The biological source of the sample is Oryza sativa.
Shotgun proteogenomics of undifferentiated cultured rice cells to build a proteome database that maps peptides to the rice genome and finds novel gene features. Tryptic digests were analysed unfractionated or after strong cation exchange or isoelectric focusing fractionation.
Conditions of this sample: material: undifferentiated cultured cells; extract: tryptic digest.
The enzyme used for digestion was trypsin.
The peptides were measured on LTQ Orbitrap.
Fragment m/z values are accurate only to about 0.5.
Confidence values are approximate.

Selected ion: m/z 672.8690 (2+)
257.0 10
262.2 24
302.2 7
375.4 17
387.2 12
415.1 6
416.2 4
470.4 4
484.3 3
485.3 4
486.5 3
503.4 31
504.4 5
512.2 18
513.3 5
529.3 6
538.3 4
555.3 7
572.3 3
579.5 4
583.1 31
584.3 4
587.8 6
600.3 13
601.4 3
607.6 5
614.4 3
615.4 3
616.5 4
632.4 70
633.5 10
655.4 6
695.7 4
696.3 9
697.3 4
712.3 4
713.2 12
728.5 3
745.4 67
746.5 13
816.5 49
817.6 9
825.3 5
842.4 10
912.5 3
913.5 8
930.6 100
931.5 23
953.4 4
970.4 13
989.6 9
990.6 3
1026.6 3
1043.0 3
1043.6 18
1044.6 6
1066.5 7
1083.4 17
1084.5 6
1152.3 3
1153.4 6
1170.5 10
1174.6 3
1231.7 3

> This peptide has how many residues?
It contains 12 residues.

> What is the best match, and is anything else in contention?
IGMINALEQLSR
How sure: confident
Other contenders: none found

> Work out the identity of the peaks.
y2 = 262.2, b3 = 302.2, y3 = 375.4, a4 = 387.2, b4 = 415.1, y4-18 = 485.3, y4 = 503.4, y4 isotope = 504.4, b5-17 = 512.2, b5-17 isotope = 513.3, b5 = 529.3, b6 = 600.3, b6 isotope = 601.4, y5-18 = 614.4, y11^2+ = 616.5, y5 = 632.4, y5 isotope = 633.5, b7-17 = 696.3, b7-17 isotope = 697.3, b7 = 713.2, y6-17 = 728.5, y6 = 745.4, y6 isotope = 746.5, y7 = 816.5, y7 isotope = 817.6, b8-17 = 825.3, b8 = 842.4, y8-18 = 912.5, y8-17 = 913.5, y8 = 930.6, y8 isotope = 931.5, b9-17 = 953.4, b9 = 970.4, y9-17 = 1026.6, y9 = 1043.6, y9 isotope = 1044.6, b10-17 = 1066.5, b10 = 1083.4, b10 isotope = 1084.5, b11 = 1170.5, y10 = 1174.6, y11 = 1231.7

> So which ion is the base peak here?
It is y8 at m/z 930.6: the last 8 residues (NALEQLSR), charge 1+.

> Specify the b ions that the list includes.
b3, b4, b5, b6, b7, b8, b9, b10 and b11.